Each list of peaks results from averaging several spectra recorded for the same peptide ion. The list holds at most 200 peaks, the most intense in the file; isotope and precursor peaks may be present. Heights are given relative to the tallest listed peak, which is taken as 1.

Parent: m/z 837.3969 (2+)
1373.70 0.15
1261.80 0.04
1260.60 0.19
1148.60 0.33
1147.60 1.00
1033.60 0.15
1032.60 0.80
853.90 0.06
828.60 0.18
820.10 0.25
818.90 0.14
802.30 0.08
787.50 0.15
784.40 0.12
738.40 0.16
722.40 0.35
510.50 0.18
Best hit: NGELIDPNVTTEDEK (very likely, 90%)
Species: Schizosaccharomyces pombe | Residues the ladder does not order: N1-E3, P7-V9, T10-K15
Fragment annotation: 722.40 = y6; 1032.60 = y9; 1147.60 = y10; 1260.60 = y11; 1373.70 = y12; 510.50 = b5-NH3; 828.60 = prec-H2O 2+; 1033.60 = y9 iso1; 1148.60 = y10 iso1

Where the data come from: Biological source: Schizosaccharomyces pombe. Fragmentation technique: CID. Low-resolution MS/MS; allow 0.5 m/z on fragment masses.